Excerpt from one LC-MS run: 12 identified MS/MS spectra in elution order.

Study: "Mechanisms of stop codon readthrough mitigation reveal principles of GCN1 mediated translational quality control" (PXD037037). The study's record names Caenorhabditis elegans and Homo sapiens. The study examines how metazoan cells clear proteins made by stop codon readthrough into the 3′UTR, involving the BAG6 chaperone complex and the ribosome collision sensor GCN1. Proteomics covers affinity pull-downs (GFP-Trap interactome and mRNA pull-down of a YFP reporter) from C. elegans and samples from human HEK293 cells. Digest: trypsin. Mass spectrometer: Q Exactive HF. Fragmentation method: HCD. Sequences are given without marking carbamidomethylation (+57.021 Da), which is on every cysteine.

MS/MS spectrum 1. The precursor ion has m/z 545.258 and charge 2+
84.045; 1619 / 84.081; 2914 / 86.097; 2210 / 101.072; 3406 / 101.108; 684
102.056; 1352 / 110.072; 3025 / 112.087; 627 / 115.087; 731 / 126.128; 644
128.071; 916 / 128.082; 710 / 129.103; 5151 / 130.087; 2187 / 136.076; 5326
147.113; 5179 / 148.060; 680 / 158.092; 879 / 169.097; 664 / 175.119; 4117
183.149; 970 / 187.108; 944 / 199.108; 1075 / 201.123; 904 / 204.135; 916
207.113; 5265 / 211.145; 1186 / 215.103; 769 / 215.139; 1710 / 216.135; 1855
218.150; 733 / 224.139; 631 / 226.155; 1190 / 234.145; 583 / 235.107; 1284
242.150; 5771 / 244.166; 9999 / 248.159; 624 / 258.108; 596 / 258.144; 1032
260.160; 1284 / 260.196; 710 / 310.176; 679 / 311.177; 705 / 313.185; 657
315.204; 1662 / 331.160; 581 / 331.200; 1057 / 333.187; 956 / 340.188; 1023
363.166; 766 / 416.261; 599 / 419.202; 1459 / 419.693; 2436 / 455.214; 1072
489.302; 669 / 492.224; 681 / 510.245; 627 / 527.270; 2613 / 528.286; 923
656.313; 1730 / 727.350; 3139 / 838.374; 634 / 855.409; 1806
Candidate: AYQAEGHGTR
Confidence in the match: confident, 99%
Explained intensity: 40%
Labelled peaks: y1 (175.119), y3 (333.187), y5 (527.270), y6 (656.313), y7 (727.350), y8 (855.409), b2 (235.107), b3 (363.166), y1-NH3 (158.092), y5-NH3 (510.245), y8-NH3 (838.374), y8-H2O++ (419.202), y8-NH3++ (419.693), a2 (207.113), internal AEG (258.108), imm(E-H2O) (84.045), imm(Q) (101.072), imm(E) (102.056), imm(H) (110.072), imm(R-NH3) (112.087), imm(Y) (136.076)

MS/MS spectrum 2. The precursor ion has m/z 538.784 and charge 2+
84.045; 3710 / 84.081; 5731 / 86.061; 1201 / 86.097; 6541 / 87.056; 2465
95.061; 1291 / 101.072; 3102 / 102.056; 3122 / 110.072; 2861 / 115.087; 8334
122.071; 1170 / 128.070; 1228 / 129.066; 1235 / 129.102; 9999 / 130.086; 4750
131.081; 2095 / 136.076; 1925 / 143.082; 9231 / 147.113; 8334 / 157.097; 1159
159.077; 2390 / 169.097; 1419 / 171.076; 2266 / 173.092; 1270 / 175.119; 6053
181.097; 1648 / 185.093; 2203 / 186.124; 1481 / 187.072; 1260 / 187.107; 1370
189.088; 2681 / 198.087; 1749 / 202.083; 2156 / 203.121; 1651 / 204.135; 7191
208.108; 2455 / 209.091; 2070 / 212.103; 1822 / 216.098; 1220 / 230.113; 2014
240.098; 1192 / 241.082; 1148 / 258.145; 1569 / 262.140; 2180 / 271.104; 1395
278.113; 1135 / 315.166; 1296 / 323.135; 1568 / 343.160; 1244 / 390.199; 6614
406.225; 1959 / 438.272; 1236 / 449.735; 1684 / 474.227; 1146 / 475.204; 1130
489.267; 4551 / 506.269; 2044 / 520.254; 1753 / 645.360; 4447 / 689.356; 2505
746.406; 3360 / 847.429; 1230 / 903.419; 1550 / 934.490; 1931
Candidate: AASTTGVVGEGK
Confidence in the match: confident, 99%
Explained intensity: 52%
Labelled peaks: y1 (147.113), y2 (204.135), y4 (390.199), y5 (489.267), y7 (645.360), y8 (746.406), y10 (934.490), b2 (143.082), b3 (230.113), y1-H2O (129.102), y1-NH3 (130.086), y2-H2O (186.124), y2-NH3 (187.107), y3-H2O (315.166), b3-H2O (212.103), a2 (115.087), internal TGV (258.145), internal VGEG (343.160), imm(E-H2O) (84.045), imm(K-NH3) (84.081), imm(E) (102.056)

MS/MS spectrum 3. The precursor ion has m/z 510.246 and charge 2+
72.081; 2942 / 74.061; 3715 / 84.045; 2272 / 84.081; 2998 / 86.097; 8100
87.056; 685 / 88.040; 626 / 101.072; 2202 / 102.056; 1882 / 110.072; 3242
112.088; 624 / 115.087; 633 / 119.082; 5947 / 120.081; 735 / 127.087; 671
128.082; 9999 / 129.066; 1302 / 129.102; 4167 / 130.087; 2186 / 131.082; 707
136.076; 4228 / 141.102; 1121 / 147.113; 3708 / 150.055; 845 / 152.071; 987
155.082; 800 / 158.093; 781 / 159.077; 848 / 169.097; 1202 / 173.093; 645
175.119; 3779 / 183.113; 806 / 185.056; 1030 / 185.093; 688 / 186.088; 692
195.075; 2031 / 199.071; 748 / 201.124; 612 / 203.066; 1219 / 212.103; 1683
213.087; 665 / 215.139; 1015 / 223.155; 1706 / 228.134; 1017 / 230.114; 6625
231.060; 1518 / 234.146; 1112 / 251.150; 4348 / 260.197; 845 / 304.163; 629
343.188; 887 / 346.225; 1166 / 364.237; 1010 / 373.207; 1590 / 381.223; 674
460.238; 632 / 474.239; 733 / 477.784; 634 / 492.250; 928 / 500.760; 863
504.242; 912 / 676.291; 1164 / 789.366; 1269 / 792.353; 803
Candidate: INSGGMSPEK
Confidence in the match: probable, 90%
Explained intensity: 26%
Labelled peaks: y1 (147.113), y3 (373.207), y4 (460.238), y8 (792.353), b2 (228.134), y1-H2O (129.102), y1-NH3 (130.087), imm(E-H2O) (84.045), imm(K-NH3) (84.081), imm(L/I) (86.097), imm(N) (87.056), imm(E) (102.056)

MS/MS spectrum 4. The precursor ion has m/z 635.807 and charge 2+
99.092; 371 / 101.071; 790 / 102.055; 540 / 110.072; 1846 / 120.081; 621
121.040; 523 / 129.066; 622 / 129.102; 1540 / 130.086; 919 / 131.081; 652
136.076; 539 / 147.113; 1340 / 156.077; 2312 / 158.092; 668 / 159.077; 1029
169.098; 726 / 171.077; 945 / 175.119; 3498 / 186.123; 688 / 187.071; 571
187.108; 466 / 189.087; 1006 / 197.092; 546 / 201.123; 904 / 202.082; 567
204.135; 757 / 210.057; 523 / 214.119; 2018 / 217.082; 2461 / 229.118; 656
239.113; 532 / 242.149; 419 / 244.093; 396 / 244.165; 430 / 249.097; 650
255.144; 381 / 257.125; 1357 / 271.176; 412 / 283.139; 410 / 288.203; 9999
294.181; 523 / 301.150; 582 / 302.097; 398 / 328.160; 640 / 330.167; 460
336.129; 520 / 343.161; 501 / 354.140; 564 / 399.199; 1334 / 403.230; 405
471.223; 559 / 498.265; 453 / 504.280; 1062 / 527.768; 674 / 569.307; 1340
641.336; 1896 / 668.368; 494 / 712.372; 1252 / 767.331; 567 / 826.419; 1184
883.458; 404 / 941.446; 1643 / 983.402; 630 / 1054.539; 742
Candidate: TDLDNAHTDIR
Confidence in the match: confident, 99%
Explained intensity: 54%
Labelled peaks: y1 (175.119), y2 (288.203), y3 (403.230), y4 (504.280), y5 (641.336), y6 (712.372), y7 (826.419), y8 (941.446), y8++ (471.223), y9 (1054.539), y9++ (527.768), b2 (217.082), b3 (330.167), b7 (767.331), b9 (983.402), y1-NH3 (158.092), y2-NH3 (271.176), a2 (189.087), internal DL-CO (201.123), internal DL (229.118), internal HT (239.113), internal HTD-H2O (336.129), internal LDN (343.161), internal HTD (354.140), imm(H) (110.072)

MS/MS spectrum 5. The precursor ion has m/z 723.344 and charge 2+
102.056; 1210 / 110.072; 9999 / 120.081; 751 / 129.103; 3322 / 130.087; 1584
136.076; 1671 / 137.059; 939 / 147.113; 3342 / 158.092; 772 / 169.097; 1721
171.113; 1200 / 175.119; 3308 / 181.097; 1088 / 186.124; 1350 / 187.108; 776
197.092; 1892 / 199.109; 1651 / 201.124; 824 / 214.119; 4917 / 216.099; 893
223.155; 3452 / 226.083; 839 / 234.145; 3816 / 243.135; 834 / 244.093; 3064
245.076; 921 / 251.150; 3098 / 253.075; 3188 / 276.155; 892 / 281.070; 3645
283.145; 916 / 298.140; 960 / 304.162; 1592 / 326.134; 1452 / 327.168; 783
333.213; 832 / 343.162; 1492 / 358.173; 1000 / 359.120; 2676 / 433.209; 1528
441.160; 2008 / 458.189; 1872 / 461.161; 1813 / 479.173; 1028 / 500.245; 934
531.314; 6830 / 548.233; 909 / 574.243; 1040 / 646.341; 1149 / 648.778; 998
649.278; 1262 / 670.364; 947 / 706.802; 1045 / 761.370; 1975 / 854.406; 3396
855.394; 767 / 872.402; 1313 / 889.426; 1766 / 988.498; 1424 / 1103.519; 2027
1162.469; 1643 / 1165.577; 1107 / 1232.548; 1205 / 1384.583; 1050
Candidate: VNEDVQDDPTVSK
Confidence in the match: confident, 99%
Explained intensity: 40%
Labelled peaks: y1 (147.113), y2 (234.145), y3 (333.213), y5 (531.314), y6 (646.341), y7 (761.370), y8 (889.426), y9 (988.498), y10 (1103.519), b2 (214.119), b3 (343.162), b4 (458.189), y1-H2O (129.103), y1-NH3 (130.087), y8-NH3 (872.402), b2-NH3 (197.092), b3-NH3 (326.134), b4-NH3 (441.160), a2 (186.124), internal NED (359.120), imm(E) (102.056)

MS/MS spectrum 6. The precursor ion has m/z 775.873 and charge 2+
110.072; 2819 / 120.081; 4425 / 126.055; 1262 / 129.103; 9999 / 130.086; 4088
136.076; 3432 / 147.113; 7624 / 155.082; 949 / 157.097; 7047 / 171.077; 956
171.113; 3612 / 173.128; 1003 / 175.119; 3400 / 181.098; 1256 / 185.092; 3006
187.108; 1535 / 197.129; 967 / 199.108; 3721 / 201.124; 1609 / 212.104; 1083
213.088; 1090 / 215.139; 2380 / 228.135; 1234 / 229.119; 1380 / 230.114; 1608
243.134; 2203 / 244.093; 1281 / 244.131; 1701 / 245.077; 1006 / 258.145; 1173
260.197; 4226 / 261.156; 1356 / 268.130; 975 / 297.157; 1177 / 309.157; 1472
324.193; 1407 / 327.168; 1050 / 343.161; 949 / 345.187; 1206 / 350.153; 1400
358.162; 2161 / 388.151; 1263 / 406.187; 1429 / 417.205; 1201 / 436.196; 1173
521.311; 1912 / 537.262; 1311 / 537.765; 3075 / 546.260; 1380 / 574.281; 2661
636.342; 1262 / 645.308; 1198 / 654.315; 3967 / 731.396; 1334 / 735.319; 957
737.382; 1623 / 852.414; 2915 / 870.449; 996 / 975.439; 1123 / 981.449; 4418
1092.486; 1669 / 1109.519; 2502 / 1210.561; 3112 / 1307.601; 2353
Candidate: GVSPTQEDTDNFIK
Confidence in the match: confident, 99%
Explained intensity: 62%
Labelled peaks: y1 (147.113), y2 (260.197), y4 (521.311), y5 (636.342), y6 (737.382), y7 (852.414), y8 (981.449), y9 (1109.519), y10 (1210.561), y11 (1307.601), y11++ (654.315), b2 (157.097), b3 (244.131), y1-NH3 (130.086), y9-NH3 (1092.486), y9-H2O++ (546.260), y11-H2O++ (645.308), a2 (129.103), internal PT-CO (171.113), internal PT-H2O (181.098), internal SP (185.092), internal VS (187.108), internal PT (199.108), internal TQ-H2O (212.104), internal TQ (230.114), internal ED (245.077), internal PTQ-H2O (309.157), internal PTQ (327.168), imm(F) (120.081)

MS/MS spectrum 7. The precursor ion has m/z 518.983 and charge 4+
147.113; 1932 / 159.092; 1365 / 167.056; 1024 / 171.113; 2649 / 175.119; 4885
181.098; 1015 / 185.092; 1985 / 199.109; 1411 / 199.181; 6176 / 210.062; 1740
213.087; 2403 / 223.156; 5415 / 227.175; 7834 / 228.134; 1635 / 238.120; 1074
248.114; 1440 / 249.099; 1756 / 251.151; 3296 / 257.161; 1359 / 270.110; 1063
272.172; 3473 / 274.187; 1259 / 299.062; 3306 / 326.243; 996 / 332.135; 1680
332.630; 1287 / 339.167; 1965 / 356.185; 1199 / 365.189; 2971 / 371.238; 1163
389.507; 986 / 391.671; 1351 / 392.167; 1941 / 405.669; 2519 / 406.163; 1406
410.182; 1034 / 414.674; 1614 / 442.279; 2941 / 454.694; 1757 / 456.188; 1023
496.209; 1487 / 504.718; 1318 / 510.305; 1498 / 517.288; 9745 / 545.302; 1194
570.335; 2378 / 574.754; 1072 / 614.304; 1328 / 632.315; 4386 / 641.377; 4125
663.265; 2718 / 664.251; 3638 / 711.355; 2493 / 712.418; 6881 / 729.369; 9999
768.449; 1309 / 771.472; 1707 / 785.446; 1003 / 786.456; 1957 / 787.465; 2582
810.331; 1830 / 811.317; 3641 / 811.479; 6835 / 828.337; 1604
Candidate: QHYHDFPTGTCPDGWVR
Confidence in the match: probable, 90%
Explained intensity: 50%
Labelled peaks: y1 (175.119), y2 (274.187), y4 (517.288), y5 (632.315), y6 (729.369), y6++ (365.189), y10++ (574.754), b6 (828.337), b6++ (414.674), y2-NH3 (257.161), y5-H2O (614.304), y6-H2O (711.355), y6-H2O++ (356.185), b2-H2O (248.114), b2-NH3 (249.099), b5-H2O (663.265), b5-NH3 (664.251), b5-H2O++ (332.135), b5-NH3++ (332.630), b6-H2O (810.331), b6-NH3 (811.317), b6-H2O++ (405.669), b6-NH3++ (406.163), b7-NH3++ (454.694), b8-H2O++ (504.718), internal PT-CO (171.113), internal PT-H2O (181.098), internal PD-CO (185.092), internal PT (199.109), internal PD (213.087), internal PDG (270.110), internal PDGW (456.188), imm(W) (159.092)

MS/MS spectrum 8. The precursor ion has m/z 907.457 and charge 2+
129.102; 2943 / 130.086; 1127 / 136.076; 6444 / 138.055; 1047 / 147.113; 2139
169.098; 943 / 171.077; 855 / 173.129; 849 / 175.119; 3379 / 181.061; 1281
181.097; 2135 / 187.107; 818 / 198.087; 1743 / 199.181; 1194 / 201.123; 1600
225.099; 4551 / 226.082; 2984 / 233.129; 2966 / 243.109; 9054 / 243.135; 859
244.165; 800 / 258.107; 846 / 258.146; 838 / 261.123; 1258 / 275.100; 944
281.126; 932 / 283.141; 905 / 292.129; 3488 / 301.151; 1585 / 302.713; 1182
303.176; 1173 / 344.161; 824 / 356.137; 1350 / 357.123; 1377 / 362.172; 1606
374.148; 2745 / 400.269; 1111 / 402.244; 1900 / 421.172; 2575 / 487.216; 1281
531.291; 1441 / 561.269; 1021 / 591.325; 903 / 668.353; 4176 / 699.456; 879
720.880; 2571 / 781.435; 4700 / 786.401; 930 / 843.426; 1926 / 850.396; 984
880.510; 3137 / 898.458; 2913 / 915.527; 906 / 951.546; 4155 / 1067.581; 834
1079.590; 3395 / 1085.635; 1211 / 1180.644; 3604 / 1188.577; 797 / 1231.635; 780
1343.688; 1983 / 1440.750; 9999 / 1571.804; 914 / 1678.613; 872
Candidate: QNMPYTQAVIHEVQR
Confidence in the match: confident, 99%
Explained intensity: 69%
Labelled peaks: y1 (175.119), y2 (303.176), y3 (402.244), y4 (531.291), y5 (668.353), y6 (781.435), y7 (880.510), y8 (951.546), y9 (1079.590), y10 (1180.644), y11 (1343.688), y12 (1440.750), y12++ (720.880), y13 (1571.804), y13++ (786.401), y14++ (843.426), b2 (243.109), b3 (374.148), b2-H2O (225.099), b2-NH3 (226.082), b3-H2O (356.137), b3-NH3 (357.123), precursor-H2O++ (898.458), internal PY-CO (233.129), internal PY (261.123), internal TQA-H2O (283.141), internal TQA (301.151), internal PYT-H2O (344.161), internal PYT (362.172), internal PYTQA (561.269), imm(Y) (136.076)

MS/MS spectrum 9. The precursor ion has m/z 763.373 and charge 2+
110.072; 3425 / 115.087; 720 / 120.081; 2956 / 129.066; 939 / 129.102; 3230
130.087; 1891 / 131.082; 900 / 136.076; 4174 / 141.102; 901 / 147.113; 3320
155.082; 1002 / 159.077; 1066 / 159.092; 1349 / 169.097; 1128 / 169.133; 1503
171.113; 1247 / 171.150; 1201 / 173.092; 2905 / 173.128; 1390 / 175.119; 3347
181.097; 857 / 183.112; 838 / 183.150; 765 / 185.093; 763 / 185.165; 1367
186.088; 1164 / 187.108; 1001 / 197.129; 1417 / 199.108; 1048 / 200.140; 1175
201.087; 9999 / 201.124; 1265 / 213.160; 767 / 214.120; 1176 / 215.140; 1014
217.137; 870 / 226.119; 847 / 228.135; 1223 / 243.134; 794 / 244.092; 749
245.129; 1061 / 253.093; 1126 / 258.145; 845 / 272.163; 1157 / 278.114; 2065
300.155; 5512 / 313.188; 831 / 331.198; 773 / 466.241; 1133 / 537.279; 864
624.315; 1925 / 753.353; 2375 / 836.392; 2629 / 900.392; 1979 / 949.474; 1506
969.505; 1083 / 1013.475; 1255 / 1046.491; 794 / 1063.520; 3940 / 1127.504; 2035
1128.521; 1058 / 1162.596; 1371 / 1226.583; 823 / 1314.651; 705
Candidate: AEVVNLM(+15.99)ESAGFSR
Confidence in the match: confident, 99%
Explained intensity: 42%
Labelled peaks: y1 (175.119), y4 (466.241), y5 (537.279), y6 (624.315), y7 (753.353), y8 (900.392), y9 (1013.475), y11 (1226.583), b2 (201.087), b3 (300.155), y8-CH4SO (836.392), y9-CH4SO (949.474), y10-CH4SO (1063.520), a2 (173.092), a3 (272.163), internal VVN (313.188), imm(F) (120.081)

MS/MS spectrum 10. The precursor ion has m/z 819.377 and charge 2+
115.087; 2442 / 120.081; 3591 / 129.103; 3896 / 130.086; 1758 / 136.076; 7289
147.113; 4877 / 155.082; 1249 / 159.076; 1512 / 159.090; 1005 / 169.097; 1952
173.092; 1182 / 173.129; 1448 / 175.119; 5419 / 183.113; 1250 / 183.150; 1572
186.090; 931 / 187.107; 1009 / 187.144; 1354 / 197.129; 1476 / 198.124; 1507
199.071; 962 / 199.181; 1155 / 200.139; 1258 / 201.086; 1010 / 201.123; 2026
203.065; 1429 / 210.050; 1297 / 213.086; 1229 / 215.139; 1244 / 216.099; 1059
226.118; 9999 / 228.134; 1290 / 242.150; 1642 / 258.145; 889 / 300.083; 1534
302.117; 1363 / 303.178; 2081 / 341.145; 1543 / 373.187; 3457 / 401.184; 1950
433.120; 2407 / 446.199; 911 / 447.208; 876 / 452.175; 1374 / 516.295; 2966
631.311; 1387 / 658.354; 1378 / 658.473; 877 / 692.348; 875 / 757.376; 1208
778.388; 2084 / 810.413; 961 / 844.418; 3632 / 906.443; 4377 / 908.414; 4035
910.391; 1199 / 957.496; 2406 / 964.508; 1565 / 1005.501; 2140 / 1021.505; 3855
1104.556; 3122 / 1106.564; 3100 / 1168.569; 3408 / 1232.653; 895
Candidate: EDPQFISEM(+15.99)IEQR
Confidence in the match: confident, 99%
Explained intensity: 23%
Labelled peaks: y1 (175.119), y2 (303.178), y5 (692.348), y7 (908.414), y8 (1021.505), y9 (1168.569), y7-CH4SO (844.418), y7-NH3++ (446.199), y8-CH4SO (957.496), b4-H2O (452.175), imm(F) (120.081)

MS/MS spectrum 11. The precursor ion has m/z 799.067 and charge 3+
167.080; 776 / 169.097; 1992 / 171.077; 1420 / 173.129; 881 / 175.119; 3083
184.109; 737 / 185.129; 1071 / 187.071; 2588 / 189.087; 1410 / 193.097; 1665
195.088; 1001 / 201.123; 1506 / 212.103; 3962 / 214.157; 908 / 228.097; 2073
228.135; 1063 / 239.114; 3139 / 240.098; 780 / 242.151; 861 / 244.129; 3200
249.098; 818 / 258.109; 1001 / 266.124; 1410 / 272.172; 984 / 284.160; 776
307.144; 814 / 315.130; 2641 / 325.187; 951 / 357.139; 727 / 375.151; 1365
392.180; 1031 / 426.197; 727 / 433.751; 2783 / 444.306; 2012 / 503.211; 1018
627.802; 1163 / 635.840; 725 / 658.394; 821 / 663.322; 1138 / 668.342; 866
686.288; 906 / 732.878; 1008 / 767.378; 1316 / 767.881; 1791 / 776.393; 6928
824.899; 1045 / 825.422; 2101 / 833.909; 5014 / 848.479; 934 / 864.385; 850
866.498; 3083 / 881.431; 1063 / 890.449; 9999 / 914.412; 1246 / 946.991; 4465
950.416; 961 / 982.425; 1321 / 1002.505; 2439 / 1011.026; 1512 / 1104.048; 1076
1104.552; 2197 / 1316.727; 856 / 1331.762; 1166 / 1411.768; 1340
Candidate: STGEQIIDSGHFAADHIGDRLR
Confidence in the match: confident, 99%
Explained intensity: 61%
Labelled peaks: y1 (175.119), y3 (444.306), y7 (866.498), y7++ (433.751), y11++ (635.840), y13++ (732.878), y14++ (776.393), y15++ (833.909), y16++ (890.449), y17++ (946.991), y18++ (1011.026), y20++ (1104.048), b2 (189.087), b4 (375.151), b5 (503.211), y7-H2O (848.479), y14-NH3++ (767.881), y15-H2O++ (824.899), y18-NH3++ (1002.505), b2-H2O (171.077), b3-H2O (228.097), b4-H2O (357.139), b9-NH3 (914.412), internal GE (187.071), internal GH (195.088), internal QI-CO (214.157), internal EQ-H2O (240.098), internal QI (242.151), internal EQ (258.109), internal GEQ (315.130), y20++ M+1 (1104.552)

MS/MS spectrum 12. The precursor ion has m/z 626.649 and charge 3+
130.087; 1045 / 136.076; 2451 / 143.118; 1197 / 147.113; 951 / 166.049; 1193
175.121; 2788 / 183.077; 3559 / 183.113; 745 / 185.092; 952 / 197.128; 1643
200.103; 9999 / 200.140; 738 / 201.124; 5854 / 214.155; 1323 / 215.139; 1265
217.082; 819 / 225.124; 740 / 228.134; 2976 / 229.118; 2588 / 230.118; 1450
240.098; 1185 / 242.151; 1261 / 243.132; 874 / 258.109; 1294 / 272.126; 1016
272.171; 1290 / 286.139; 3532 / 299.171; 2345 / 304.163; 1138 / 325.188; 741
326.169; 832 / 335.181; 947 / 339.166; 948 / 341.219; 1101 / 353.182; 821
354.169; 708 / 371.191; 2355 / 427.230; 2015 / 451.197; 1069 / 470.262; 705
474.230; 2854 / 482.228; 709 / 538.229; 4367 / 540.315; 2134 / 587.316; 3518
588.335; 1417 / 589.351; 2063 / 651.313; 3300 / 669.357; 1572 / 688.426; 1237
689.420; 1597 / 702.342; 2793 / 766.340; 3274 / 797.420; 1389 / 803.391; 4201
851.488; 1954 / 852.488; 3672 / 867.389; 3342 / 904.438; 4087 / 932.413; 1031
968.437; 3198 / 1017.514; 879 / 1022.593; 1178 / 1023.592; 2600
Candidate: AQVQLEQITTDLSM(+15.99)ER
Confidence in the match: confident, 99%
Explained intensity: 53%
Labelled peaks: y1 (175.121), y2 (304.163), y3 (451.197), y4 (538.229), y5 (651.313), y6 (766.340), y7 (867.389), y8 (968.437), b2 (200.103), b3 (299.171), b4 (427.230), b5 (540.315), b6 (669.357), b7 (797.420), y4-CH4SO (474.230), y5-CH4SO (587.316), y6-CH4SO (702.342), y7-CH4SO (803.391), y8-CH4SO (904.438), b2-NH3 (183.077), internal VQL (341.219), internal QLE-H2O (353.182), internal QLE (371.191), internal VQLE (470.262)